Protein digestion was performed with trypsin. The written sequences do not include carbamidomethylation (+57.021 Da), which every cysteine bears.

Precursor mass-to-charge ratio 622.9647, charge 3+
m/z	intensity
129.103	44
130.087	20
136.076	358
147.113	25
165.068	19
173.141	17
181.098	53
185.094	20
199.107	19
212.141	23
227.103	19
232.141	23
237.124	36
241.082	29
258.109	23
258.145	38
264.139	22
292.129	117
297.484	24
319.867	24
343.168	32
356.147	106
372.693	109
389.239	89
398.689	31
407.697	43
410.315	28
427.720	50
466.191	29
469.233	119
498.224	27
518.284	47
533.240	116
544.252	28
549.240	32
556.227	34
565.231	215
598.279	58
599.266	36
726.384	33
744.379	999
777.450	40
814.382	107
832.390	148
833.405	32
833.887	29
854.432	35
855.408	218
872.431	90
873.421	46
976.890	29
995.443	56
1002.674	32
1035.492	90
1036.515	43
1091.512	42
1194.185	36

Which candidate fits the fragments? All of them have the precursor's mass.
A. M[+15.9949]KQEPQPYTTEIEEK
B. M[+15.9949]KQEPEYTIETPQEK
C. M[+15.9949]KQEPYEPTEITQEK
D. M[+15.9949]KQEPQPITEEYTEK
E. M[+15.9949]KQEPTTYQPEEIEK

E: M[+15.9949]KQEPTTYQPEEIEK. Matching b and y ions: 4 for A, 2 for B, 2 for C, 3 for D and 11 for E.

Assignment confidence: 99%
Ion assignments: {"y1": 147.11, "y3": 389.24, "y4": 518.28, "y6": 744.38, "y6^2": 372.69, "y7": 872.43, "y8": 1035.49, "b4": 533.24, "b7": 832.39, "b8": 995.44, "b8^2": 498.22, "y1-H2O": 129.10, "y1-NH3": 130.09, "y2-H2O": 258.15, "y7-H2O": 854.43, "y7-NH3": 855.41, "y7-H2O^2": 427.72, "b2-CH4SO": 212.14, "b7-H2O": 814.38, "b7-H2O^2": 407.70, "int. PT-H2O": 181.10, "int. PT": 199.11, "int. EP": 227.10, "int. QE": 258.11, "int. YQ": 292.13, "int. PEE": 356.15, "int. PEEI": 469.23, "imm Y": 136.08}